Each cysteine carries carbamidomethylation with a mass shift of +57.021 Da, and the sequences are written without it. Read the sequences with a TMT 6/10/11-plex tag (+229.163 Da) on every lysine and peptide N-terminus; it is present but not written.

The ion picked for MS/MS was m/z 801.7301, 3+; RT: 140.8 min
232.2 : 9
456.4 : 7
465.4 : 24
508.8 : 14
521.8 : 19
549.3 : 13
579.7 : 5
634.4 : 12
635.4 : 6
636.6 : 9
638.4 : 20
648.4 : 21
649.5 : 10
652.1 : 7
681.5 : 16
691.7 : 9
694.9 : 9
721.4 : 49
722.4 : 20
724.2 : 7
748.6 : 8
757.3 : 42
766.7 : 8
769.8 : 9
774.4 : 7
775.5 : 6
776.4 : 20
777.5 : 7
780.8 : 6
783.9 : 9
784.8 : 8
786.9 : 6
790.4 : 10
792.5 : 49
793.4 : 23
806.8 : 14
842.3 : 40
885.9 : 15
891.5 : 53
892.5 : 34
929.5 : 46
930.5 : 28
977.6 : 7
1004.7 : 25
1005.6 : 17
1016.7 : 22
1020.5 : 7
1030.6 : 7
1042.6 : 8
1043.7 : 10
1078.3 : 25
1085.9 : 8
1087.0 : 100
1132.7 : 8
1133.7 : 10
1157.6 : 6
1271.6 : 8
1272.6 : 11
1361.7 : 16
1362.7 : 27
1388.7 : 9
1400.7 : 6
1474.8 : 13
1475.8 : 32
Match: DGFVQDIQNDIHASSSLN[+0.9840]GR, 90%
Modifications: deamidation on N18
Theoretical neutral mass: 2402.1665 Da
Precursor mass error: +0.8 ppm
Share of listed intensity explained: 61%
Bonds covered: 13 of 19
From protein: Acyl-CoA-binding domain-containing protein 5 (ACBD5, Q5T8D3)
Residues: 242-261
Measured neutral mass: 2402.168 Da
Residues the ladder does not order: D1-F3, S15-N18, G19-R20
Fragment ions:
| m/z | ion |
|---|---|
| 232.2 | y2 |
| 465.4 | y9^2 |
| 521.8 | y10^2 |
| 549.3 | b3 |
| 634.4 | y6 |
| 635.4 | y6 M+1 |
| 636.6 | y12^2 |
| 648.4 | b4 |
| 649.5 | b4 M+1 |
| 681.5 | b10^2 |
| 721.4 | y7 |
| 722.4 | y7 M+1 |
| 757.3 | y14^2 |
| 774.4 | y8-H2O |
| 776.4 | b5 |
| 777.5 | b5 M+1 |
| 792.5 | y8 |
| 793.4 | y8 M+1 |
| 806.8 | b12^2 |
| 842.3 | b13^2 |
| 885.9 | b14^2 |
| 891.5 | b6 |
| 892.5 | b6 M+1 |
| 929.5 | y9 |
| 930.5 | y9 M+1 |
| 1004.7 | b7 |
| 1005.6 | b7 M+1 |
| 1042.6 | y10 |
| 1132.7 | b8 |
| 1157.6 | y11 |
| 1271.6 | y12 |
| 1361.7 | b10 |
| 1474.8 | b11 |

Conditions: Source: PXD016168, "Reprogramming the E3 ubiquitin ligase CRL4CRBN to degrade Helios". Taxonomy: Homo sapiens. Experimental condition: run type: fraction series; strain: Jurkat; material: cells; health: T-cell acute lymphoblastic leukemia cell line; time: 4 hours; tmt channels: vehicle (DMSO) x3, ALV1 1 µM, ALV2 1 µM; fraction: 13. Digestion was done with trypsin. Measured on Orbitrap Fusion Lumos (CID). Low-resolution MS/MS; allow 0.5 m/z on fragment masses.